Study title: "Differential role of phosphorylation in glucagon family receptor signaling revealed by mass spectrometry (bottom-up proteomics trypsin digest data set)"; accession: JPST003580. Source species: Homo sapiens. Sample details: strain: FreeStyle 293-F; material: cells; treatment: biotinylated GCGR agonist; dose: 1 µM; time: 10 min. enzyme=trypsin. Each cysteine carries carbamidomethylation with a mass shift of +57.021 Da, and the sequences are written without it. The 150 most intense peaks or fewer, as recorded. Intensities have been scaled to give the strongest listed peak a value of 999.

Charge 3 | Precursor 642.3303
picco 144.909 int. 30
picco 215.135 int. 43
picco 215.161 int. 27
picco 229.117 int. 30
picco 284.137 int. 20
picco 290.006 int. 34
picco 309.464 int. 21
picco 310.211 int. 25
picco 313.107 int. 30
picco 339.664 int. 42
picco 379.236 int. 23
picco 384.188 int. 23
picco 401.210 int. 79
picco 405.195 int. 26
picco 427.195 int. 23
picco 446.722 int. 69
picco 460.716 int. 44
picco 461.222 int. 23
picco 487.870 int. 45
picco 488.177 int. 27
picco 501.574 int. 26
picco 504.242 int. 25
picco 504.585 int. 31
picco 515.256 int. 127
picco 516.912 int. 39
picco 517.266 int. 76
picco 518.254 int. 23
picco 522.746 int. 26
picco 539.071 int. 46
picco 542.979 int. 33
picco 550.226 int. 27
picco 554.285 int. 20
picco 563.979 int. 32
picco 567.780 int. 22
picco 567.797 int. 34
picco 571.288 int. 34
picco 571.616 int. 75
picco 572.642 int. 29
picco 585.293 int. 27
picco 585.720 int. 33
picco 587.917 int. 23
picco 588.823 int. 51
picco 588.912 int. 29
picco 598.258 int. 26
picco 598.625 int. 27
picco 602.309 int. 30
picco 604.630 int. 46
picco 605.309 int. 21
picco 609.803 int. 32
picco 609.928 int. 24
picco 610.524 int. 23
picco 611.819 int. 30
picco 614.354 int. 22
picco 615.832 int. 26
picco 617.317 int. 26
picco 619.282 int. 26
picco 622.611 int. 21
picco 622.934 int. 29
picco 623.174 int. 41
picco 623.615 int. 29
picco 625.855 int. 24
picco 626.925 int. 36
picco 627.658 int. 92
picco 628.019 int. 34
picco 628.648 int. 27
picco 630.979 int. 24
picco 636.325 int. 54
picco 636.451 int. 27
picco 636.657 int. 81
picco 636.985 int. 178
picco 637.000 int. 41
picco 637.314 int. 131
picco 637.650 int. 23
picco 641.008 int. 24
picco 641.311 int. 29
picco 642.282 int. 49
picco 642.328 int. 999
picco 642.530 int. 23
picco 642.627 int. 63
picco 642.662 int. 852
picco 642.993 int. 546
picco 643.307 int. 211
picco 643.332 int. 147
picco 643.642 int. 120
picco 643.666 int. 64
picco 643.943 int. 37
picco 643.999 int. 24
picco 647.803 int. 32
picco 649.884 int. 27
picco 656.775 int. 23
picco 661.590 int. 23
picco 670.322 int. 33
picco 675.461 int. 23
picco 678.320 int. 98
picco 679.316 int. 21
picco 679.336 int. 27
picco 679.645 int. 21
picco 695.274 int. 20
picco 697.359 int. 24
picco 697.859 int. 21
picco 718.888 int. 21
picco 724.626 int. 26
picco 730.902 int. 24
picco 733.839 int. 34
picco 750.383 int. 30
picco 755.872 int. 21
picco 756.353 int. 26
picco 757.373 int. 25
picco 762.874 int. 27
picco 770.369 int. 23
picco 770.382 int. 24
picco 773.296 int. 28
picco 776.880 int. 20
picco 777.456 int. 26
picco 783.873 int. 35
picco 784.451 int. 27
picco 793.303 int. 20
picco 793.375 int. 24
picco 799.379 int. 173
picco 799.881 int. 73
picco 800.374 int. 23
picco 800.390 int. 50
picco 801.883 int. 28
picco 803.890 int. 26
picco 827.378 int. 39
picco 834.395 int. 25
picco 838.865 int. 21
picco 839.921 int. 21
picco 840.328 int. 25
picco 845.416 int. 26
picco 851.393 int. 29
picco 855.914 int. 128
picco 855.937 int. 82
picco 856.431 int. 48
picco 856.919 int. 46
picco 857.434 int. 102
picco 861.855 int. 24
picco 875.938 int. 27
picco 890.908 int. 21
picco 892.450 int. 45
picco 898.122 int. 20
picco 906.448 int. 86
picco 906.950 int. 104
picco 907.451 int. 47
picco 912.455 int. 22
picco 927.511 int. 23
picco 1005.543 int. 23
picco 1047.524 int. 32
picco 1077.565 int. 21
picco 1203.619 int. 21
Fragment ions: 401.210: y3 +PER; 515.256: y4 +N; 678.320: y5 +Y; 339.664: y5(2+); 892.450: y7 +TL; 1005.543: y8 +L; 755.872: y12(2+); 799.379: y13(2+) +S; 855.914: y14(2+) +I; 906.448: y15(2+) +T; 604.630: y15(3+); 215.135: b2 +IT; 384.188: y3-NH3; 310.211: b3-H2O; 636.325: prec-H2O(3+); 636.657: prec-NH3(3+); 642.328: prec(3+); 642.662: prec(3+) M+1; 642.993: prec(3+) M+2; 643.332: prec(3+) M+3; 799.881: y13(2+) M+1; 800.390: y13(2+) M+2; 906.950: y15(2+) M+1; 907.451: y15(2+) M+2
Candidates:
  ITISPLQELTLYNPER with a calcium ion in place of two protons (+37.947 Da); the site is not settled, about even, 40%